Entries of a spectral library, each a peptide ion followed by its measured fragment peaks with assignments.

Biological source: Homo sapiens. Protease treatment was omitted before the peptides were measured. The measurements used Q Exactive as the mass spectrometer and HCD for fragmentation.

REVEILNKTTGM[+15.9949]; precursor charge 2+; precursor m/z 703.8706
- 97.0292 ... 26
- 97.0663 ... 23
- 97.0723 ... 45
- 102.0555 ... 30 <imm. E>
- 104.0709 ... 178
- 110.0716 ... 168
- 116.0712 ... 25
- 120.0814 ... 56
- 122.0813 ... 280
- 129.1024 ... 370
- 132.1025 ... 125
- 136.0764 ... 91
- 147.1017 ... 229
- 157.1094 ... 41
- 159.0769 ... 32 <y2-64>
- 166.0544 ... 132 <y1>
- 173.0934 ... 34
- 175.9664 ... 34
- 176.6536 ... 23
- 183.0658 ... 40
- 185.0922 ... 28
- 187.0723 ... 24
- 189.0874 ... 51
- 201.0875 ... 49
- 203.1048 ... 29
- 215.1400 ... 48
- 217.0833 ... 135
- 219.0877 ... 27
- 223.0760 ... 151 <y2>
- 242.1160 ... 31
- 250.1300 ... 50
- 253.9900 ... 27
- 257.1027 ... 29
- 265.1197 ... 29
- 266.1626 ... 26
- 267.1106 ... 35
- 286.1532 ... 38 <b2>
- 291.1467 ... 34
- 306.1065 ... 24
- 315.1699 ... 25
- 316.1874 ... 40
- 324.1251 ... 116 <y3>
- 336.2039 ... 57
- 346.3252 ... 28
- 412.1885 ... 25
- 425.1745 ... 99 <y4>
- 458.1992 ... 36
- 459.2066 ... 92
- 483.2852 ... 32 <b8-17^2>
- 491.2891 ... 30
- 511.7902 ... 24
- 514.2686 ... 115 <b4>
- 530.3090 ... 163
- 530.8029 ... 166
- 533.3109 ... 116 <b9-18^2>
- 542.3154 ... 144 <b9^2>
- 542.8264 ... 29
- 544.2844 ... 69
- 553.2755 ... 35 <y5>
- 554.2708 ... 37
- 572.2841 ... 198
- 577.8267 ... 27
- 583.8358 ... 121 <b10-18^2>
- 585.4143 ... 55
- 588.8564 ... 133
- 589.3663 ... 84
- 590.3024 ... 34
- 591.8251 ... 35
- 592.8417 ... 101 <b10^2>
- 593.3430 ... 111 <b10^2 M+1>
- 603.3123 ... 30 <y6-64>
- 615.3370 ... 27
- 621.3497 ... 28 <b11^2>
- 621.8438 ... 43
- 622.3180 ... 42
- 627.3501 ... 173 <b5>
- 651.3726 ... 41
- 663.3651 ... 109
- 663.8669 ... 132
- 667.3099 ... 98 <y6>
- 667.7945 ... 52
- 671.8685 ... 999
- 685.3279 ... 183
- 685.8650 ... 46
- 686.3516 ... 342
- 693.9049 ... 42
- 694.4097 ... 98
- 694.8667 ... 285 <precursor-18^2>
- 695.3585 ... 317 <precursor-17^2>
- 696.3445 ... 40
- 698.0667 ... 45
- 701.3711 ... 41
- 740.4407 ... 182 <b6>
- 780.3871 ... 45 <y7>
- 854.4763 ... 199 <b7>
- 882.7001 ... 28
- 902.5027 ... 36
- 970.5087 ... 29
- 982.5720 ... 298 <b8>
- 1083.6261 ... 123 <b9>
Estimated confidence: 0.99

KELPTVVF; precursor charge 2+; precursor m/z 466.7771
- 65.5617 ... 23
- 70.0659 ... 435 <imm. P>
- 72.0815 ... 999 <imm. V>
- 74.0606 ... 80 <imm. T>
- 83.0498 ... 22
- 84.0450 ... 80 <imm. E-18>
- 84.0814 ... 203 <imm. K-17>
- 86.0970 ... 950 <imm. L/I>
- 90.0557 ... 21
- 97.0654 ... 22
- 101.0714 ... 60
- 102.0554 ... 40 <imm. E>
- 102.0919 ... 22
- 104.0711 ... 74
- 113.0603 ... 21
- 115.0870 ... 115
- 120.0810 ... 519 <imm. F>
- 122.0813 ... 79
- 123.1173 ... 80
- 127.0504 ... 97
- 129.1025 ... 134
- 132.1021 ... 525
- 136.0758 ... 51
- 141.0661 ... 27
- 143.0941 ... 56
- 145.0605 ... 74
- 159.0765 ... 72
- 166.0863 ... 516 <y1>
- 173.0557 ... 103
- 184.1331 ... 23
- 187.0712 ... 37
- 189.0872 ... 34
- 197.1279 ... 39
- 201.1239 ... 32 <internal-TV>
- 202.1079 ... 72
- 203.1394 ... 80
- 215.1396 ... 78 <internal-EL-28>
- 217.0820 ... 30
- 219.1327 ... 42
- 226.1187 ... 142
- 233.1486 ... 39
- 242.1505 ... 21
- 243.1328 ... 98 <internal-EL>
- 258.1461 ... 26 <b2>
- 265.1544 ... 132 <y2>
- 274.1540 ... 26
- 280.1657 ... 36 <internal-PTV-18>
- 284.6827 ... 30
- 287.1431 ... 85
- 288.1510 ... 36
- 298.1766 ... 55 <internal-PTV>
- 304.1752 ... 39
- 322.6795 ... 50
- 336.6767 ... 130
- 340.1866 ... 119 <internal-ELP>
- 342.6587 ... 45
- 345.1902 ... 31
- 351.1724 ... 67
- 353.2189 ... 32 <b3-18>
- 356.6817 ... 21
- 357.2143 ... 110
- 371.2273 ... 52 <b3>
- 375.2497 ... 24
- 383.1929 ... 27
- 386.7092 ... 36
- 392.1935 ... 34
- 397.2446 ... 50 <internal-PTVV>
- 400.7066 ... 50
- 403.2455 ... 69
- 457.2731 ... 38
- 470.2979 ... 31
- 476.2249 ... 183
- 485.2881 ... 22
- 517.3250 ... 41
- 518.2704 ... 24
- 530.2478 ... 28
- 547.2968 ... 88
- 551.3190 ... 81 <b5-18>
- 569.3269 ... 71 <b5>
- 575.2933 ... 276
- 595.3547 ... 23
- 600.3607 ... 20
- 612.3830 ... 36
- 614.3768 ... 22
- 628.3590 ... 108
- 640.4006 ... 35 <a6>
- 650.3888 ... 86 <b6-18>
- 651.3811 ... 20
- 668.3978 ... 450 <b6>
- 686.4151 ... 23
- 688.4336 ... 25
- 739.4702 ... 23 <a7>
- 742.4254 ... 69
- 749.4487 ... 33 <b7-18>
- 759.4618 ... 45
- 760.4509 ... 24
- 767.4644 ... 132 <b7>
- 772.4096 ... 43
- 800.4019 ... 165
- 817.4800 ... 32
Estimated confidence: 0.98